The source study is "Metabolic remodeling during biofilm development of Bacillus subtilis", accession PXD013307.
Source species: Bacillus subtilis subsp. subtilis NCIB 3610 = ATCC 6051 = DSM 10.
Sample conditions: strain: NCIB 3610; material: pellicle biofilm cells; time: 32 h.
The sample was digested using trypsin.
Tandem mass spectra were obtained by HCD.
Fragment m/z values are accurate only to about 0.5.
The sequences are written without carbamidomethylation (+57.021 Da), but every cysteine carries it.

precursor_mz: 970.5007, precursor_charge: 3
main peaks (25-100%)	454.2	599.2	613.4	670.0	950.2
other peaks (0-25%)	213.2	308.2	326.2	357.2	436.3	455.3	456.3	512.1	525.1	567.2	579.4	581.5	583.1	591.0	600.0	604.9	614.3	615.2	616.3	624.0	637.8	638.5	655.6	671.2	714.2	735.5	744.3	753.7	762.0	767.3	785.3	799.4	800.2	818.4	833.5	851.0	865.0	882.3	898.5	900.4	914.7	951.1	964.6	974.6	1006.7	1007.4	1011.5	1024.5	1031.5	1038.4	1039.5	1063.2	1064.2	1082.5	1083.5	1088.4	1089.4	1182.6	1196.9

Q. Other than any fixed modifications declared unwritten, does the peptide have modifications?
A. Yes. Reportable: oxidation on M7.

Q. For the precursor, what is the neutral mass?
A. Multiplying (m/z − 1.00728) by 3 gives a neutral mass of 2908.480 Da.

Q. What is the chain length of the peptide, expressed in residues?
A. A total of 26 residues.

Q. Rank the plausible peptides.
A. SGALRDM(ox)VQNHIMQMVALLAMEPPIK (99%)

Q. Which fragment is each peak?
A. 454.2 is y4 | 613.4 is b11++ | 950.2 is b17++ | 670.0 is b12++ | 865.0 is b15++ | 799.4 is b14++ | 455.3 is y4 M+1 | 735.5 is b13++ | 914.7 is b16++ | 898.5 is y8 | 767.3 is y7-H2O | 785.3 is y7 | 1088.4 is b10 | 357.2 is y3 | 1006.7 is b18++ | 1082.5 is y10 or y19++ | 1063.2 is b19++ | 1089.4 is b10 M+1 | 583.1 is b6-NH3 or y5 | 714.2 is y6 | 436.3 is y4-H2O | 1011.5 is y9 | 964.6 is precursor-H2O+++

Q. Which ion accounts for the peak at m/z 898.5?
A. The ion at m/z 898.5 is y8, corresponding to the last 8 residues (LAMEPPIK), charge 1+.

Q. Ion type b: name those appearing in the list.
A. b10, b11, b12, b13, b14, b15, b16, b17, b18 and b19.